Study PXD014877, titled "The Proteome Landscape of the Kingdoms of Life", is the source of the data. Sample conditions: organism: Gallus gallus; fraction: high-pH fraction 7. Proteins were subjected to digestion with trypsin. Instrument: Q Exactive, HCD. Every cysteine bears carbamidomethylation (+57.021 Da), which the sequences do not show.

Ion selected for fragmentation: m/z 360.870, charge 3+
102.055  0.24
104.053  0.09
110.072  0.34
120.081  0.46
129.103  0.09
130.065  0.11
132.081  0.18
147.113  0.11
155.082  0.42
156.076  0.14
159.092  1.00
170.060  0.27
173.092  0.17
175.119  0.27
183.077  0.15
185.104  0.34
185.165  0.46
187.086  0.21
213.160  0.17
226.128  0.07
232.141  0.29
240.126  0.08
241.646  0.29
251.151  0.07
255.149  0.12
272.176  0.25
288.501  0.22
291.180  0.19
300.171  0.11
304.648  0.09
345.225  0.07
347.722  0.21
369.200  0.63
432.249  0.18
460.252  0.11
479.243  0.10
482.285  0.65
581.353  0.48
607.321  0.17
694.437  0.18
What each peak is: a1 at 102.055, immonium H at 110.072, immonium W at 159.092, a2 at 173.092, y1 at 175.119, b2-18 at 183.077, y3^2+ at 185.104, int LV-28 at 185.165, int LV at 213.160, y2 at 232.141, y4^2+ at 241.646, int IH at 251.151, int WL-28 at 272.176, y5^2+ at 291.180, int WL at 300.171, y6^2+ at 347.722, y3 at 369.200, y7-17^2+ at 432.249, y4 at 482.285, y5 at 581.353, y6 at 694.437
Best candidate: EAWLVIHGR
Reliability: 99%
Chemical formula: C50H77N15O12; Theoretical neutral mass: 1079.5876 Da; Cleavages seen: 6 of 8; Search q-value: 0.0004; Source protein: Cytochrome b5 type B (CYB5B, A0A8V0XSW8); Measured neutral mass: 1079.588 Da; Order taken from the database: E1-W3